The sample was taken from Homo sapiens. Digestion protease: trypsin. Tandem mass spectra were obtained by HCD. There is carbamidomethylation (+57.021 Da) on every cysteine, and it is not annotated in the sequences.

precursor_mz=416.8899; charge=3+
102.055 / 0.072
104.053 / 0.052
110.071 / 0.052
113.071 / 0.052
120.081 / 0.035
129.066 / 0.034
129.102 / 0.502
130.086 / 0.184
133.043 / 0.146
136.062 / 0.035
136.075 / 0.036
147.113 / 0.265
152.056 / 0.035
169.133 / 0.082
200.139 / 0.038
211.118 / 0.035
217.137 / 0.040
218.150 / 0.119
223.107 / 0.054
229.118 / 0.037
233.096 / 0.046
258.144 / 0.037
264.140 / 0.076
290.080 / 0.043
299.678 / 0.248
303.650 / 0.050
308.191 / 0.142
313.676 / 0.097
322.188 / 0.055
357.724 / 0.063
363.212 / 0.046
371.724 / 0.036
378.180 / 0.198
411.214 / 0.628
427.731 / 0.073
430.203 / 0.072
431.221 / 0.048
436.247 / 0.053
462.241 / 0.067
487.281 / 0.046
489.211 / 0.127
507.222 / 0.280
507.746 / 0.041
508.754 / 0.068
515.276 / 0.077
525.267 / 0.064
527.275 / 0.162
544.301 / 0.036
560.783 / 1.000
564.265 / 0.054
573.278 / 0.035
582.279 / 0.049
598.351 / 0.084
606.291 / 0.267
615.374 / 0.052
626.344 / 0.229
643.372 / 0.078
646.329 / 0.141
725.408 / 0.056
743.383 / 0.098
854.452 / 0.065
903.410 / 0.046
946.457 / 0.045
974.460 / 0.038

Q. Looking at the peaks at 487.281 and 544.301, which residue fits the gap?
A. Observed 57.020, residue mass 57.021, matched to glycine (G).

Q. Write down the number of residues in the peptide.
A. Length: 11 residues.

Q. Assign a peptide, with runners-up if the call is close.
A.
  KARMGVVECAK, probability 99%

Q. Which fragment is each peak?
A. 560.783 = y10^2+ | 411.214 = precursor-NH3^3+ | 129.102 = y1-H2O | 507.222 = y4 | 606.291 = y5 | 147.113 = y1 | 626.344 = b6-NH3 | 378.180 = y3 | 130.086 = y1-NH3 | 527.275 = b5-NH3 | 133.043 = immonium C(cam) | 489.211 = y4-H2O | 218.150 = y2 | 313.676 = b6-NH3^2+ | 643.372 = b6 | 264.140 = b5-NH3^2+ | 427.731 = b8-NH3^2+ | 102.055 = immonium E | 854.452 = b8-NH3 | 525.267 = y9^2+ | 725.408 = b7-NH3 | 322.188 = b6^2+ | 436.247 = b8^2+ | 104.053 = immonium M | 615.374 = a6 | 303.650 = y5^2+ | 487.281 = b4 | 363.212 = b7-NH3^2+ | 290.080 = EC internal | 507.746 = b9-NH3^2+ | 200.139 = b2 | 229.118 = VE internal | 371.724 = b7^2+ | 544.301 = b5

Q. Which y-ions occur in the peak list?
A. y1, y2, y3, y4, y5, y9 and y10.

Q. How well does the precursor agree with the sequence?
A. The error is 0.0 ppm, given a calculated m/z of 416.8899.